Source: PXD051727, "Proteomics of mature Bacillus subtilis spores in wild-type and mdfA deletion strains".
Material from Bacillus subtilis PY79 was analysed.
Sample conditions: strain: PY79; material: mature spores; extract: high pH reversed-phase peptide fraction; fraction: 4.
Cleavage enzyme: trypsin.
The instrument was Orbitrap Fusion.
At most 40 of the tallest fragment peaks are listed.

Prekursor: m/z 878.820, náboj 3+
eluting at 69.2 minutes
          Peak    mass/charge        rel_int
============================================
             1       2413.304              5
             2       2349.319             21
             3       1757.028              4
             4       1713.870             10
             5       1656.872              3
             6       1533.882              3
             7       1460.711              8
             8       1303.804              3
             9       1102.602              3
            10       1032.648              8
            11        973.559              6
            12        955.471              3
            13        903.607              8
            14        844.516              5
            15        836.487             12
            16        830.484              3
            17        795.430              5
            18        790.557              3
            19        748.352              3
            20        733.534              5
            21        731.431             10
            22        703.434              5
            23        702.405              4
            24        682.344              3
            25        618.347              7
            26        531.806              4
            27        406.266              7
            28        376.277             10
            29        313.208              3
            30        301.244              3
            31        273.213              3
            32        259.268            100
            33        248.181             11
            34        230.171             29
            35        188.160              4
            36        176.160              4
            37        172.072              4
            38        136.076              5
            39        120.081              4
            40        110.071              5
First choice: (tmt)-M(ox)FTGIIEETGTIESM(ox)K(tmt)K(tmt)
Posterior probability: 90%
Molecular formula: C107[13C]12H199N22[15N]3O36S2
Calculated monoisotopic mass: 2633.4265 Da
Intensity explained: 31%
Bond coverage: 4 of 16
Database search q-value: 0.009
Protein match: Riboflavin synthase (ribE, P16440)
Location: 1-17
Species: Bacillus subtilis
Ion assignments: 120.081 (imm(F)), 230.171 (intact tag), 376.277 (y(1)), 618.347 (b(4)-64), 682.344 (b(4)), 731.431 (b(5)-64), 733.534 (y(2)), 795.430 (b(5)), 844.516 (b(6)-64), 903.607 (y(4)-64), 973.559 (b(7)-64), 1032.648 (y(5)-64), 1102.602 (b(8)-64), 1303.804 (y(8)-64), 1533.882 (y(10)-64)